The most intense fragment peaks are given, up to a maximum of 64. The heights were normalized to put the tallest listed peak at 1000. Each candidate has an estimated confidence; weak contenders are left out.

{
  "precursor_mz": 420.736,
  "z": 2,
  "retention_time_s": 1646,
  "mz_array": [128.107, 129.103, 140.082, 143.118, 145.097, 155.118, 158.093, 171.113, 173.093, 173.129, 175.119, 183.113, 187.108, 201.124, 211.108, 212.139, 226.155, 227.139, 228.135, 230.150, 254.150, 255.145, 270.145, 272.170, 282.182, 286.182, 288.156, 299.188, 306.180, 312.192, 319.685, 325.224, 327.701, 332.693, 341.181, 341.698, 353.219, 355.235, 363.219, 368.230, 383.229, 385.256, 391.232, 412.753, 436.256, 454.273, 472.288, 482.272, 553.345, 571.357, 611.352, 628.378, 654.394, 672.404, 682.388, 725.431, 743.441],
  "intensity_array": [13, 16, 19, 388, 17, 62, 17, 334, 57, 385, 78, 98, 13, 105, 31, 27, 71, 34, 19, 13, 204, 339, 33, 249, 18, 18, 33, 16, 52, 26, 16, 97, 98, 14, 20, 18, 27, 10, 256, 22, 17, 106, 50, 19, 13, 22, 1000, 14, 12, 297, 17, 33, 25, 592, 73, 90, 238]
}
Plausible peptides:
* KPDDIPR (confidence 80%)
Fragment ions: [(158.09, "y1-NH3"), (175.12, "y1"), (226.16, "b2"), (255.15, "y2-NH3"), (272.17, "y2"), (341.18, "b3"), (368.23, "y3-NH3"), (385.26, "y3"), (482.27, "y4-H2O")]

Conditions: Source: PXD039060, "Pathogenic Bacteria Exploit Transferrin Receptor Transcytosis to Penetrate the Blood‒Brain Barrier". Source organism: Homo sapiens. Cleaved with trypsin. Instrument: Q Exactive HF; fragmentation: HCD.